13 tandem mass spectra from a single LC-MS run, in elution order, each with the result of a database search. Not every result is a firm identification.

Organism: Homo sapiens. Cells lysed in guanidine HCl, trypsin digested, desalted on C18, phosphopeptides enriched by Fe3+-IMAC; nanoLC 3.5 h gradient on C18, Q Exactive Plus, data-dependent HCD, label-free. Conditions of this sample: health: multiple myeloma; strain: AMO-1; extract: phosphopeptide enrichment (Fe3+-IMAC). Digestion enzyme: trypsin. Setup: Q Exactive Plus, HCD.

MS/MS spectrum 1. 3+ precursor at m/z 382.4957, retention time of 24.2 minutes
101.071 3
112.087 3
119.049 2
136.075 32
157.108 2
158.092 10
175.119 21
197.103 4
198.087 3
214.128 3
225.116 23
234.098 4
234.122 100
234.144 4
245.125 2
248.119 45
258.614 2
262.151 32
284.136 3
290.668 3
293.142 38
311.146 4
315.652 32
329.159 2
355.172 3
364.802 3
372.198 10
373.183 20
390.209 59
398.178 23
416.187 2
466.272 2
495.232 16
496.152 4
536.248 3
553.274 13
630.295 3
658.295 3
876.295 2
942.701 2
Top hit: GRDS[+79.9663]PYQSR (confidence 99%)
Precursor mass error: -0.9 ppm
Explained intensity: 58%
Bond coverage: 7 of 8
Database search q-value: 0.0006
Residues the ladder does not order: G1-R2
Labelled peaks: 175.12 -> y1 | 262.15 -> y2 | 390.21 -> y3 | 553.27 -> y4 | 214.13 -> b2 | 329.16 -> b3 | 496.15 -> b4 | 157.11 -> y1-H2O | 158.09 -> y1-NH3 | 245.13 -> y2-NH3 | 372.20 -> y3-H2O | 373.18 -> y3-NH3 | 536.25 -> y4-NH3 | 197.10 -> b2-NH3 | 311.15 -> b3-H2O | 398.18 -> b4-H3PO4 | 495.23 -> b5-H3PO4 | 248.12 -> b5-H3PO4++ | 658.30 -> b6-H3PO4 | 101.07 -> Q immonium | 112.09 -> R-NH3 immonium | 136.08 -> Y immonium

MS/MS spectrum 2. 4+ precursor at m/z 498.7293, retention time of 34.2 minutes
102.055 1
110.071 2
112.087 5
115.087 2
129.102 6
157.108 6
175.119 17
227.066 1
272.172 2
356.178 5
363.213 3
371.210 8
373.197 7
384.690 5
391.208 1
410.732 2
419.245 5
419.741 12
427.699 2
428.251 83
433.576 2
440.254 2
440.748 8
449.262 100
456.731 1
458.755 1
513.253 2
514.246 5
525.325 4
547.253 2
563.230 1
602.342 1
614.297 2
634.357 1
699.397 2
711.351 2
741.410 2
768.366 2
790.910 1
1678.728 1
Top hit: KRSNS[+79.9663]EVEDVGPTSHNR (confidence 50%); alternatively KRS[+79.9663]NSEVEDVGPTSHNR (confidence 40%)
Labelled peaks for the leading candidate: 175.12 -> y1 | 513.25 -> y4 | 614.30 -> y5 | 711.35 -> y6 | 356.18 -> y6++ | 768.37 -> y7 | 384.69 -> y7++ | 563.23 -> b9++ | 157.11 -> y1-H2O | 547.25 -> y10-H2O++ | 456.73 -> b8-H3PO4++ | 514.25 -> b9-H3PO4++ | 102.06 -> E immonium | 110.07 -> H immonium | 112.09 -> R-NH3 immonium

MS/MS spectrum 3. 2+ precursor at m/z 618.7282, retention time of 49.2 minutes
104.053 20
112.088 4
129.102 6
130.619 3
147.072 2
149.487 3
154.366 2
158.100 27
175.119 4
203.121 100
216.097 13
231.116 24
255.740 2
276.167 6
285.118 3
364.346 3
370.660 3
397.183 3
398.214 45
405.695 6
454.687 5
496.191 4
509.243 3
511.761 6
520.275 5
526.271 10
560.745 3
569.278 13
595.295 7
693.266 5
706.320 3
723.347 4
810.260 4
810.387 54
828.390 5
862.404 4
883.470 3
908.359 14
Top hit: MVS[+79.9663]QSQPGS[+79.9663]R (confidence 55%); alternatively MVSQS[+79.9663]QPGS[+79.9663]R (confidence 35%)
Labelled peaks for the leading candidate: 175.12 -> y1 | 496.19 -> y4 | 231.12 -> b2 | 398.21 -> y4-H3PO4 | 526.27 -> y5-H3PO4 | 693.27 -> y6-H2O | 908.36 -> y8-H3PO4 | 454.69 -> y8-H3PO4++ | 203.12 -> a2 | 216.10 -> internal QS | 104.05 -> M immonium | 112.09 -> R-NH3 immonium

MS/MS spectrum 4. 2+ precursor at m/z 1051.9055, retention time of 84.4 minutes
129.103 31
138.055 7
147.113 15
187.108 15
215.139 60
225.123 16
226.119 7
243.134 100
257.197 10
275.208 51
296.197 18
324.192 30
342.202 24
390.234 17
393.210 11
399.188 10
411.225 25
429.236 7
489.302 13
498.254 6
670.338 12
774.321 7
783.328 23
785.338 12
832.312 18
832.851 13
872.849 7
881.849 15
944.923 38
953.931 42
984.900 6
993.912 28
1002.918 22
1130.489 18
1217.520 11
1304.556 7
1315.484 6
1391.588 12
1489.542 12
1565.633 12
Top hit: ELVSSSSSGS[+79.9663]DSDS[+79.9663]EVDKK (confidence 25%); alternatively ELVSSSSSGSDS[+79.9663]DS[+79.9663]EVDKK (confidence 25%); alternatively ELVSSSSS[+79.9663]GSDSDS[+79.9663]EVDKK (confidence 15%); alternatively ELVSSSS[+79.9663]SGSDSDS[+79.9663]EVDKK (confidence 5%)
Labelled peaks for the leading candidate: 147.11 -> y1 | 275.21 -> y2 | 390.23 -> y3 | 489.30 -> y4 | 785.34 -> y6 | 243.13 -> b2 | 342.20 -> b3 | 429.24 -> b4 | 129.10 -> y1-H2O | 257.20 -> y2-H2O | 832.31 -> y16-H3PO4++ | 881.85 -> y17-H3PO4++ | 225.12 -> b2-H2O | 324.19 -> b3-H2O | 411.23 -> b4-H2O | 498.25 -> b5-H2O | 215.14 -> a2 | 1002.92 -> p-H3PO4++ | 187.11 -> internal VS

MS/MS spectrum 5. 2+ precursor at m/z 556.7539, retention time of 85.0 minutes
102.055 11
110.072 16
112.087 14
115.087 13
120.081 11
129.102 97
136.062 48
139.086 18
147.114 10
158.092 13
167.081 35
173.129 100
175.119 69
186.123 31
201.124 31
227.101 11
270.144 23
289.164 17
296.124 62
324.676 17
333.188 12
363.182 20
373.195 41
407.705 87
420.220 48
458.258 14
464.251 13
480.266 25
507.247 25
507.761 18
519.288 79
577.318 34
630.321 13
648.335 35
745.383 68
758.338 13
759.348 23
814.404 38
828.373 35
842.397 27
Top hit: SIS[+79.9663]PEVSASR (confidence 99%)
Precursor mass error: +2.0 ppm
Explained intensity: 55%
Bond coverage: 7 of 9
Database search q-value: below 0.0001
Residues the ladder does not order: S1-I2, A8-S9
Labelled peaks: 175.12 -> y1 | 333.19 -> y3 | 420.22 -> y4 | 519.29 -> y5 | 648.34 -> y6 | 745.38 -> y7 | 373.20 -> y7++ | 201.12 -> b2 | 158.09 -> y1-NH3 | 630.32 -> y6-H2O | 814.40 -> y8-H3PO4 | 407.71 -> y8-H3PO4++ | 464.25 -> y9-H3PO4++ | 270.14 -> b3-H3PO4 | 173.13 -> a2 | 507.76 -> p-H3PO4++ | 227.10 -> internal PE | 102.06 -> E immonium | 112.09 -> R-NH3 immonium

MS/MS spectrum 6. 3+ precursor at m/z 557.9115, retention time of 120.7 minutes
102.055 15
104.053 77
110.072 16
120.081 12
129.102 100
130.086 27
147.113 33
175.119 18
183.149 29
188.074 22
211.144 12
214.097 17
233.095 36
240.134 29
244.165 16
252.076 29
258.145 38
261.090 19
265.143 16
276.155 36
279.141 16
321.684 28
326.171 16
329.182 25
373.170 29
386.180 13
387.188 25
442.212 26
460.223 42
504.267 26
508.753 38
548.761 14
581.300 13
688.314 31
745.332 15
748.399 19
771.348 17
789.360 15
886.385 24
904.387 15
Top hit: MEKAPIDTS[+79.9663]DVEEK (confidence 80%); alternatively MEKAPIDT[+79.9663]SDVEEK (confidence 15%)
Labelled peaks for the leading candidate: 147.11 -> y1 | 276.16 -> y2 | 504.27 -> y4 | 261.09 -> b2 | 460.22 -> b4 | 279.14 -> b5++ | 129.10 -> y1-H2O | 130.09 -> y1-NH3 | 258.15 -> y2-H2O | 387.19 -> y3-H2O | 688.31 -> y6-H3PO4 | 789.36 -> y7-H3PO4 | 904.39 -> y8-H3PO4 | 442.21 -> b4-H2O | 233.10 -> a2 | 183.15 -> internal PI-CO | 211.14 -> internal PI | 326.17 -> internal PID | 329.18 -> internal EKA | 102.06 -> E immonium | 104.05 -> M immonium

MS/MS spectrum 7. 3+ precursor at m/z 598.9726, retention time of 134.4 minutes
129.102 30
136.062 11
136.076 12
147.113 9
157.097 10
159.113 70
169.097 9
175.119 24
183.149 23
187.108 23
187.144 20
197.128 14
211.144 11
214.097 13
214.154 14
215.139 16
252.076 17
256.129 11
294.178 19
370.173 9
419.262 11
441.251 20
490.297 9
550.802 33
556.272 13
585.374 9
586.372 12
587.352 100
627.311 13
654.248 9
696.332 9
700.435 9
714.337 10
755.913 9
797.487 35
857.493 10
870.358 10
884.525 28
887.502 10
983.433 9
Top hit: SVS[+79.9663]SNVASVSPIPAGSKK (confidence 65%); alternatively SVSS[+79.9663]NVASVSPIPAGSKK (confidence 30%)
Labelled peaks for the leading candidate: 147.11 -> y1 | 419.26 -> y4 | 490.30 -> y5 | 587.35 -> y6 | 294.18 -> y6++ | 700.44 -> y7 | 797.49 -> y8 | 884.53 -> y9 | 187.11 -> b2 | 654.25 -> b6 | 129.10 -> y1-H2O | 755.91 -> y16-H3PO4++ | 169.10 -> b2-H2O | 256.13 -> b3-H3PO4 | 556.27 -> b6-H3PO4 | 627.31 -> b7-H3PO4 | 714.34 -> b8-H3PO4 | 159.11 -> a2 | 183.15 -> internal PI-CO | 211.14 -> internal PI

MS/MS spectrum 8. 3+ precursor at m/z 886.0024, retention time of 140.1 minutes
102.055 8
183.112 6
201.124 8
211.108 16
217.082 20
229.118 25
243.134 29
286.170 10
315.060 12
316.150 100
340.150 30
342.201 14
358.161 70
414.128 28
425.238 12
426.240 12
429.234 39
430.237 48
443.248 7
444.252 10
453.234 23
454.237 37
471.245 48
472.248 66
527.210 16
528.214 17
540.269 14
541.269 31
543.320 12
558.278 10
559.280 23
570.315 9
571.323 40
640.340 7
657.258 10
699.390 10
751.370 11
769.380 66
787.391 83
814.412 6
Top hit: unidentified

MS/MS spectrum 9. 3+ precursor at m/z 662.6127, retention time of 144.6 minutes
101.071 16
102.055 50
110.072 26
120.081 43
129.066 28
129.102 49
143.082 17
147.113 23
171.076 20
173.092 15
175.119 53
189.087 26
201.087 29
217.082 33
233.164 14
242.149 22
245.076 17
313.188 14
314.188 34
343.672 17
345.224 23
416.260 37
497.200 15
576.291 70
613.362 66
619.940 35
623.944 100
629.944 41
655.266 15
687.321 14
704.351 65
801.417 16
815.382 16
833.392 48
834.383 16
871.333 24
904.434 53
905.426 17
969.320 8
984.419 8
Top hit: TDPSDS[+79.9663]QTGLAEQC[+57.0215]AGIR (confidence 40%); alternatively TDPS[+79.9663]DSQTGLAEQC[+57.0215]AGIR (confidence 30%); alternatively TDPSDSQT[+79.9663]GLAEQC[+57.0215]AGIR (confidence 25%)
Labelled peaks for the leading candidate: 175.12 -> y1 | 345.22 -> y3 | 416.26 -> y4 | 576.29 -> y5 | 704.35 -> y6 | 833.39 -> y7 | 904.43 -> y8 | 217.08 -> b2 | 969.32 -> b9 | 687.32 -> y6-NH3 | 815.38 -> y7-H2O | 984.42 -> b10-H3PO4 | 189.09 -> a2 | 129.07 -> internal AG | 173.09 -> internal AE-CO | 201.09 -> internal AE | 242.15 -> internal GLA | 101.07 -> Q immonium | 102.06 -> E immonium

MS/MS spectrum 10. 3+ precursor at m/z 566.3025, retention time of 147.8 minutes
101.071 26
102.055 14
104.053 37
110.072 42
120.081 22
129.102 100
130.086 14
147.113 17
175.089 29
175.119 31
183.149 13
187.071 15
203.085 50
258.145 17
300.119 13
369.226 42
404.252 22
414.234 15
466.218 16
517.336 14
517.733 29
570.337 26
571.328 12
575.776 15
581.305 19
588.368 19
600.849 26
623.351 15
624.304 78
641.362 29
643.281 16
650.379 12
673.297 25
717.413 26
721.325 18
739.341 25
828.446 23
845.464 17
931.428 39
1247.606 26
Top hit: KIS[+79.9663]GTTALQEALKEK (confidence 55%); alternatively KISGT[+79.9663]TALQEALKEK (confidence 35%); alternatively KISGTT[+79.9663]ALQEALKEK (confidence 10%)
Labelled peaks for the leading candidate: 147.11 -> y1 | 404.25 -> y3 | 517.34 -> y4 | 588.37 -> y5 | 717.41 -> y6 | 845.46 -> y7 | 739.34 -> b7 | 129.10 -> y1-H2O | 130.09 -> y1-NH3 | 258.15 -> y2-H2O | 828.45 -> y7-NH3 | 414.23 -> y7-H2O++ | 641.36 -> b7-H3PO4 | 721.33 -> b7-H2O | 101.07 -> Q immonium | 102.06 -> E immonium

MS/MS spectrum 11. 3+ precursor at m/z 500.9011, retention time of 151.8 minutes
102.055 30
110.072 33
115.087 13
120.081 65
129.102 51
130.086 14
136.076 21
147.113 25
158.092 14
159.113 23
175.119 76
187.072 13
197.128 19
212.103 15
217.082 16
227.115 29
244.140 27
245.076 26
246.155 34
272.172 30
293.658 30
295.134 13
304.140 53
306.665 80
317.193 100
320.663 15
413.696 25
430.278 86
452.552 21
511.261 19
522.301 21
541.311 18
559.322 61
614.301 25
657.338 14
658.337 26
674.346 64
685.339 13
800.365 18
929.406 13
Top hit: SRPTS[+79.9663]FADELAAR (confidence 65%); alternatively SRPT[+79.9663]SFADELAAR (confidence 35%)
Labelled peaks for the leading candidate: 175.12 -> y1 | 246.16 -> y2 | 317.19 -> y3 | 430.28 -> y4 | 559.32 -> y5 | 674.35 -> y6 | 244.14 -> b2 | 158.09 -> y1-NH3 | 541.31 -> y5-H2O | 227.12 -> b2-NH3 | 511.26 -> b5-H3PO4 | 658.34 -> b6-H3PO4 | 187.07 -> internal AD | 217.08 -> internal DE-CO | 245.08 -> internal DE | 102.06 -> E immonium | 120.08 -> F immonium

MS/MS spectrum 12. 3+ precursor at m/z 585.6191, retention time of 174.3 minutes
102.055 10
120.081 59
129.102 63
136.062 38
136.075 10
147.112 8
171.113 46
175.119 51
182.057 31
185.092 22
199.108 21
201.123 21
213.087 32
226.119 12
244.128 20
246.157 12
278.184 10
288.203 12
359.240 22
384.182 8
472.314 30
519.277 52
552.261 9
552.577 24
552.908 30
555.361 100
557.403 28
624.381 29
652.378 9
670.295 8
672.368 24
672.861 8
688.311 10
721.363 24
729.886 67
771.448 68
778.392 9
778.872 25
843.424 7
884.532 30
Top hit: TPDSEDKLFS[+79.9663]PVIAR (confidence 99%)
Precursor mass error: +3.8 ppm
Explained intensity: 61%
Bond coverage: 6 of 14
Residues the ladder does not order: T1-P2, S4-S10, P11-V12
Labelled peaks: 175.12 -> y1 | 246.16 -> y2 | 359.24 -> y3 | 555.36 -> y5 | 278.18 -> y5++ | 721.36 -> y12++ | 778.87 -> y13++ | 199.11 -> b2 | 624.38 -> y6-H3PO4 | 771.45 -> y7-H3PO4 | 884.53 -> y8-H3PO4 | 672.37 -> y12-H3PO4++ | 729.89 -> y13-H3PO4++ | 171.11 -> a2 | 185.09 -> internal PD-CO | 213.09 -> internal PD | 244.13 -> internal DK | 102.06 -> E immonium | 120.08 -> F immonium

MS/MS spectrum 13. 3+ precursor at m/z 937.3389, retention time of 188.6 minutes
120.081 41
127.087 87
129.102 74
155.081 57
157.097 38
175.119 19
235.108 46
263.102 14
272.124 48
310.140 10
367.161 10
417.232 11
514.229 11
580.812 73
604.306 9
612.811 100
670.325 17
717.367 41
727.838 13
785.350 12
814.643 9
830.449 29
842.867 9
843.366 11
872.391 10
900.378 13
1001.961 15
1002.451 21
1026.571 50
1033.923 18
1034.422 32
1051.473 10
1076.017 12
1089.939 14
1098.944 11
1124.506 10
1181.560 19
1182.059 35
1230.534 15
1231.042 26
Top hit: GVDFES[+79.9663]S[+79.9663]EDDDDDPFM[+15.9949]NTSSLRR (confidence 90%)
Precursor mass error: -5.4 ppm
Explained intensity: 44%
Bond coverage: 10 of 22
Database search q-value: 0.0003
Residues the ladder does not order: G1-V2, F4-E8, P14-M16, N17-R22
Labelled peaks: 175.12 -> y1 | 417.23 -> y7++ | 612.81 -> y10++ | 670.33 -> y11++ | 727.84 -> y12++ | 785.35 -> y13++ | 842.87 -> y14++ | 900.38 -> y15++ | 157.10 -> b2 | 272.12 -> b3 | 580.81 -> y10-CH4SO++ | 129.10 -> a2 | 120.08 -> F immonium | 843.37 -> y14++ M+1